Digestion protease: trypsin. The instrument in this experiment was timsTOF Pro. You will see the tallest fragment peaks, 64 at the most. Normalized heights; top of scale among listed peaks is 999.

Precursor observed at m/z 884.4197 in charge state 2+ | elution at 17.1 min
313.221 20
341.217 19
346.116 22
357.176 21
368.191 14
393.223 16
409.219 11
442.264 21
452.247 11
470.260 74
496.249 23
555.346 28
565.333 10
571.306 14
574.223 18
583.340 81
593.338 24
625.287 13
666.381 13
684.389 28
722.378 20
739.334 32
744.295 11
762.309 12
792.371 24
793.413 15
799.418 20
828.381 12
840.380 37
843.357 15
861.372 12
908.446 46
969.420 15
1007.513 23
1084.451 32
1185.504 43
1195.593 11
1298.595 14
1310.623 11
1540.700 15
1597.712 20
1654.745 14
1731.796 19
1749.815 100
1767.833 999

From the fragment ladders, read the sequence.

Neutral precursor mass: 1766.825 Da, from m/z 884.4197 at charge 2+.

Take water plus a proton (19.018) as the start and read the y series from the C-terminus:
y? 409.219: +390.201 = a gap that this step does not resolve
y? 496.249: +87.030 = S
y? 625.287: +129.038 = E
y? 739.334: +114.047 = N
y? 840.380: +101.046 = T
y? 969.420: +129.040 = E
y? 1084.451: +115.031 = D
y? 1185.504: +101.053 = T
y? 1298.595: +113.091 = L/I
y? 1654.745: +356.150 = a gap that this step does not resolve
Step from the final y ion to the whole peptide (MH+): 113.09 = L/I

Beginning at a proton (1.007), read the b ions from the N-terminus:
b? 341.217: +340.210 = a gap that this step does not resolve
b? 470.260: +129.043 = E
b? 583.340: +113.080 = L/I
b? 684.389: +101.049 = T
b? 799.418: +115.029 = D

Joining the ladders at b 341.217 and y 1654.745: 227.12 = possibly A + R, or L/I + N, or Q + V (order not shown)

Result: L[gap 227.12]ELTDETNES[gap 390.201], incomplete where a mass is shown. Leu and Ile weigh the same, so both are written L.

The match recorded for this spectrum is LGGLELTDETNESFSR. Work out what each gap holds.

GGL weighs 227.127, for the gap of 227.12.
FSR weighs 390.202, for the gap of 390.201.
Whole peptide: calculated 1766.832 Da, measured 1766.825.

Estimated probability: 0.99
Assignments: 313.221: a4, 341.217: b4, 357.176: GGLE internal, 409.219: y3, 442.264: a5, 452.247: b5-H2O, 470.260: b5, 496.249: y4, 555.346: a6, 565.333: b6-H2O, 583.340: b6, 625.287: y5, 666.381: b7-H2O, 684.389: b7, 739.334: y6, 799.418: b8, 840.380: y7, 969.420: y8, 1084.451: y9, 1185.504: y10, 1298.595: y11, 1540.700: y13, 1597.712: y14, 1654.745: y15, 1767.833: parent